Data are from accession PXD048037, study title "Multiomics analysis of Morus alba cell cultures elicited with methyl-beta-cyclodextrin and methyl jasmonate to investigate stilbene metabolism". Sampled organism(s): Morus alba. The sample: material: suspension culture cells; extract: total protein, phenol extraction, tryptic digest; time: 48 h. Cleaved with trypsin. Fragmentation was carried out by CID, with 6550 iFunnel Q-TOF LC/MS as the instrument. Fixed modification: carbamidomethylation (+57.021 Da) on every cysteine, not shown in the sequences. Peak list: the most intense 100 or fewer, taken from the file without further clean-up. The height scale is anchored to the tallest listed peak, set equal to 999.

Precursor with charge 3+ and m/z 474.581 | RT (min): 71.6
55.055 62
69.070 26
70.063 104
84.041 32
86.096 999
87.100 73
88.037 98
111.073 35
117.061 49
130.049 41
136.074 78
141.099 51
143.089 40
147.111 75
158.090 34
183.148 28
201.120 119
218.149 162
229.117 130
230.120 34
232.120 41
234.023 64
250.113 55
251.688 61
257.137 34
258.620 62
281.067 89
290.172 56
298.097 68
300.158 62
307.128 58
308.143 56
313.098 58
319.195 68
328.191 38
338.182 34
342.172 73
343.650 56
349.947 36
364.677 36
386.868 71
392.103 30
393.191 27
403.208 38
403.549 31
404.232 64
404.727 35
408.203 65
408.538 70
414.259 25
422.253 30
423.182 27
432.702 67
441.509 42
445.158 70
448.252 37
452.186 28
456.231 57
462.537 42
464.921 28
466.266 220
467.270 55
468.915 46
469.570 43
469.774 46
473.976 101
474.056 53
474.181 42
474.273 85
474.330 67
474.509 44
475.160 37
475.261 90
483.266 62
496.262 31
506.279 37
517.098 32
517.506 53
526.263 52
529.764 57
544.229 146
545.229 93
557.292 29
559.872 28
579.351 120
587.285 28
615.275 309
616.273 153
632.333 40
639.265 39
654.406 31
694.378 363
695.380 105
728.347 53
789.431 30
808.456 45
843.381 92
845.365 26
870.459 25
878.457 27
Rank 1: CHFVAIDIFTAK
Certainty: very strong, 99%
Modified residues: only the fixed ones
Molecular formula: C66H100N16O17S
Theoretical neutral mass: 1420.7173 Da
Explained intensity: 51%
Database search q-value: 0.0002
From protein: Eukaryotic translation initiation factor 5A (L484_013212, W9S3D3)
Precursor neutral mass: 1420.721 Da
Peaks accounted for:
L/I immonium	86.096
y6	694.378
b5	615.275
y4	466.266
y2	218.149
b5 isotope	616.273
b4	544.229
internal-ID	229.117
y5	579.351
y2-NH3	201.120
y6 isotope	695.380
b4 isotope	545.229
b7	843.381
y1	147.111
L/I immonium isotope	87.100
b3	445.158
b2	298.097
y3	319.195
y7 2+	404.232
y5 2+	290.172
b5 2+	308.143
y4 isotope	467.270
b6	728.347
y4-H2O	448.252
b6 2+	364.677
internal-ID isotope	230.120